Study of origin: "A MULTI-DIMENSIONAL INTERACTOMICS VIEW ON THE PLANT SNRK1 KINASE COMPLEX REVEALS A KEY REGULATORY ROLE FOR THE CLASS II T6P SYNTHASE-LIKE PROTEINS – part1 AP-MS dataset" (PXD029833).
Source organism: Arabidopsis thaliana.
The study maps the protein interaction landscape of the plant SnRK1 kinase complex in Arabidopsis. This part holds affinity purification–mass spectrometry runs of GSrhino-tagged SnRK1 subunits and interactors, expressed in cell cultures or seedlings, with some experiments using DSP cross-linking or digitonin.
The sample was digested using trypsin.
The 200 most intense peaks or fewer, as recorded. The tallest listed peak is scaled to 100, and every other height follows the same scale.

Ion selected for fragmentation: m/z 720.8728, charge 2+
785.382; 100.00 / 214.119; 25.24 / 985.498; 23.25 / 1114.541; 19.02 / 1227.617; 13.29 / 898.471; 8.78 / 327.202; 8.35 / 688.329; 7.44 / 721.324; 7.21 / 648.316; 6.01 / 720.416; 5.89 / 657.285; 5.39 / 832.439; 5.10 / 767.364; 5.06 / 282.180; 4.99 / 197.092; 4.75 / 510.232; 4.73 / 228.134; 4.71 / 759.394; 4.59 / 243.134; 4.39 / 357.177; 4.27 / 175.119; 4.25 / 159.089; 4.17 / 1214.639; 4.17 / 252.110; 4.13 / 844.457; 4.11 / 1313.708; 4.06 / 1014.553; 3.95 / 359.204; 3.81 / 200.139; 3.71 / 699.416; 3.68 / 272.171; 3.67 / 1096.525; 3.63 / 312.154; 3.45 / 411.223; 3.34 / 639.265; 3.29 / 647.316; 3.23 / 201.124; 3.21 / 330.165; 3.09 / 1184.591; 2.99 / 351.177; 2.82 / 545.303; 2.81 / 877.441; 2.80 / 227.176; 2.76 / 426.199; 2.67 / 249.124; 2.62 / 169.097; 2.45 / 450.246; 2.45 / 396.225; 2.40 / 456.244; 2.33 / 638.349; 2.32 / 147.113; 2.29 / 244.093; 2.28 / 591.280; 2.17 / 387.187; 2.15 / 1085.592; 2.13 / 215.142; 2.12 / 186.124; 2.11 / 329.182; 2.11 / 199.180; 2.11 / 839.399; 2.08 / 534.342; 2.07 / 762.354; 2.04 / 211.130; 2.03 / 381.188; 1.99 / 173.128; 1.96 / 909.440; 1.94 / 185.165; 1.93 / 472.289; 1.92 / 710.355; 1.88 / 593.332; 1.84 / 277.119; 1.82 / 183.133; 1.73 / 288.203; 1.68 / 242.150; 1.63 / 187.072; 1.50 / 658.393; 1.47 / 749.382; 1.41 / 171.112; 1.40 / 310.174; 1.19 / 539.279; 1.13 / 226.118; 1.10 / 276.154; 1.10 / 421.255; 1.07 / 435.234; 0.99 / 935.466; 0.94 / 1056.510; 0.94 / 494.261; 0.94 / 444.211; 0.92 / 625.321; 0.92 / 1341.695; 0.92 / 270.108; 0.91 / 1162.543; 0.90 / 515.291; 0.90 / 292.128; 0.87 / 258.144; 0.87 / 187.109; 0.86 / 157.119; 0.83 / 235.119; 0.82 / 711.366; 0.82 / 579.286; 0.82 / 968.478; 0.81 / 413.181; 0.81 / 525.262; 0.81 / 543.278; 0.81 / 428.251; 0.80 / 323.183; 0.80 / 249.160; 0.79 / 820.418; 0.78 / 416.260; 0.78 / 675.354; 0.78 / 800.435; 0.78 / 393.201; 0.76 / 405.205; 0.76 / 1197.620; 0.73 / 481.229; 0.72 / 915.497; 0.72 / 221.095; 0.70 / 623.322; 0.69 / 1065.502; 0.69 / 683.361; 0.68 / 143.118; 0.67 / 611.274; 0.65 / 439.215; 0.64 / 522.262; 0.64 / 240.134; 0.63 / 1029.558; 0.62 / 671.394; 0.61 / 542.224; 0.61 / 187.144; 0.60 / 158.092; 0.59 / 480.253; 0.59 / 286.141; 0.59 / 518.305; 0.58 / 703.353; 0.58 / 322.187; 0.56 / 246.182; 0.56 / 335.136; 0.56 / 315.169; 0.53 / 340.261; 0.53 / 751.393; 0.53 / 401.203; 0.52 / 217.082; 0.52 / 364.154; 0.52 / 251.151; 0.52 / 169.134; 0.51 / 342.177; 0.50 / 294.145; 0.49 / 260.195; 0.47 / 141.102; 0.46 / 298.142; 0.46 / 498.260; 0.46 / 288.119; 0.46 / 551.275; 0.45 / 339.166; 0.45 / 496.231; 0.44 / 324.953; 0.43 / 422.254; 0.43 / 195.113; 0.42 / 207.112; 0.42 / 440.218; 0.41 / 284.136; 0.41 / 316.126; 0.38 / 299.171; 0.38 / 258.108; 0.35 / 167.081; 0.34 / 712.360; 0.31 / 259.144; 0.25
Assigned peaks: 147.113: y1+, 173.128: int. SL-CO, 186.124: a2+, 195.113: int. PP, 197.092: b2-NH3+, 200.139: int. NL-CO, 201.124: int. SL, 214.119: b2+, 217.082: int. ES, 228.134: int. NL, 243.134: int. LE, 258.144: y2-H2O+, 276.154: y2+, 310.174: b3-NH3+, 312.154: int. LES-H2O, 316.126: int. WE, 327.202: b3+, 330.165: int. LES, 339.166: int. NLE-H2O, 357.177: int. NLE, 387.187: y3-H2O+, 413.181: int. PWE, 428.251: a4+, 439.215: b4-NH3+, 444.211: int. NLES, 456.244: b4+, 510.232: int. PPWE, 525.262: b5-H2O+, 542.224: int. PWEE, 543.278: b5+, 591.280: y4+, 638.349: b6-H2O+, 688.329: y5+, 712.360: precursor-NH3++, 767.364: y6-H2O+, 785.382: y6+, 898.471: y7+, 968.478: y8-NH3+, 985.498: y8+, 1096.525: y9-H2O+, 1114.541: y9+, 1227.617: y10+
Candidate sequences: {"VNLESLPPWEEK": "99%"}
Modifications: none
Chemical formula: C66H101N15O21
Calculated mass: 1439.7296 Da
Precursor error: +1.0 ppm
Intensity explained: 57%
Cleavages seen: 9 of 11
Measured neutral mass: 1439.731 Da
Residues the ladder does not order: V1-N2, W9-E10